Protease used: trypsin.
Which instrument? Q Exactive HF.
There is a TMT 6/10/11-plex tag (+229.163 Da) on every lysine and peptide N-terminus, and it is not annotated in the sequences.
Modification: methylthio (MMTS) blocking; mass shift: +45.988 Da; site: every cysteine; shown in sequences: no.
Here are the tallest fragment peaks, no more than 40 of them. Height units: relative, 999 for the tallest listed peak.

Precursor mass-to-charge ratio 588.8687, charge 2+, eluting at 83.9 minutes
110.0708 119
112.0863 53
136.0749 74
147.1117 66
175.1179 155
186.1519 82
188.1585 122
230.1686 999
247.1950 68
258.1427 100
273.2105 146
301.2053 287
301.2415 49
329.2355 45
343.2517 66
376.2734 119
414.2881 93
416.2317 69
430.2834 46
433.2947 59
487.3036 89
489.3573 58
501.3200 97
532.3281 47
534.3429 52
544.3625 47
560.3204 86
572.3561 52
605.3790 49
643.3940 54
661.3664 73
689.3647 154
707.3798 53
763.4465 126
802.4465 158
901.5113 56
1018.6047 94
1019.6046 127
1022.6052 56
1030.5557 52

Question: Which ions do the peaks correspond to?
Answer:
m/z 230.1686: tag ion
m/z 273.2105: a1
m/z 301.2053: b1
m/z 376.2734: y1
m/z 414.2881: b2
m/z 433.2947: y2
m/z 501.3200: b3
m/z 534.3429: y3
m/z 544.3625: a4
m/z 572.3561: b4
m/z 605.3790: y4
m/z 643.3940: b5
m/z 763.4465: y6

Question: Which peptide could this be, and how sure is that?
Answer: AISAATGK
Match confidence: 0.99
Alternative assignments: none

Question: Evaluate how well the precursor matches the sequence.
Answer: We calculate m/z 588.8713, so the error is -4.3 ppm.

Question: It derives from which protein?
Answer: Transforming growth factor beta regulator 1 (Tbrg1, Q5PQK8, Rattus norvegicus), residues 269 to 276; number of other genes with the same peptide: 2.